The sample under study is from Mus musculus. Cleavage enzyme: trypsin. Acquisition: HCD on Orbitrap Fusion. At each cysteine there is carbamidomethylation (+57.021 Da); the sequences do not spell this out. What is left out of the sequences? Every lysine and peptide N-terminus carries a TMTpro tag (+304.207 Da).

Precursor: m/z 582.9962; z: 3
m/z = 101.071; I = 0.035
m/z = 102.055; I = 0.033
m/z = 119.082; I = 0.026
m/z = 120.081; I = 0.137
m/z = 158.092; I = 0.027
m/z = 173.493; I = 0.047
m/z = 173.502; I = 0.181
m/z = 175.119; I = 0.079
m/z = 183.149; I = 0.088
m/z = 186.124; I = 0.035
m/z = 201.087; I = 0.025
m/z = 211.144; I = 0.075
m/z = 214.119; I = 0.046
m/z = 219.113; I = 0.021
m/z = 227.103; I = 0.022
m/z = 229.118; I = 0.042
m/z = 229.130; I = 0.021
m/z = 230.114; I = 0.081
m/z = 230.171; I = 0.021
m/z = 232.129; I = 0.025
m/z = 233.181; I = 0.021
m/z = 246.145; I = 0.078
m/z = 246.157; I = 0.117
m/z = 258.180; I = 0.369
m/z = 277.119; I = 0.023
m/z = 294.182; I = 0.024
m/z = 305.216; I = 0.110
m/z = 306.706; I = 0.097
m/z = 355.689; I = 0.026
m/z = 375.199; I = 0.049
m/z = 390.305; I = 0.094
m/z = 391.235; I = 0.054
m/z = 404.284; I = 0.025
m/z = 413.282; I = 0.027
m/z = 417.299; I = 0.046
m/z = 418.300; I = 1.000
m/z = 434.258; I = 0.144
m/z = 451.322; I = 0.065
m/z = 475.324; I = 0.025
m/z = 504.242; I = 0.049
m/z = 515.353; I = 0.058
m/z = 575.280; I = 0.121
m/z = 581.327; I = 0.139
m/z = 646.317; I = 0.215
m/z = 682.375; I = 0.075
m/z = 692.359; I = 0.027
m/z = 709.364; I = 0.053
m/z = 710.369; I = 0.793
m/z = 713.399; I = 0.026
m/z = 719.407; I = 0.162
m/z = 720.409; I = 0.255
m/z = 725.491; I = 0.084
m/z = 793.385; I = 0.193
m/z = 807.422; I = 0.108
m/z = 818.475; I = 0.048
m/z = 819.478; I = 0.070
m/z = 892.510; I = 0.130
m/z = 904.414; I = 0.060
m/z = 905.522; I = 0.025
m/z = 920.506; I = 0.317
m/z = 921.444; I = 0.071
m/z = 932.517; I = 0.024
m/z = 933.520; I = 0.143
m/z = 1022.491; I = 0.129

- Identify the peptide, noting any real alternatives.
  - LPPITQFAAEEAR (confidence 0.99)

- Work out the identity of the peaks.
  175.119	y1
246.157	y2
375.199	y3
504.242	y4
575.280	y5
646.317	y6
793.385	y7
921.444	y8
1022.491	y9
418.300	b1
515.353	b2
725.491	b4
158.092	y1-17
229.130	y2-17
904.414	y8-17
390.305	a1
101.071	Q immonium
102.055	E immonium
120.081	F immonium
305.216	whole tag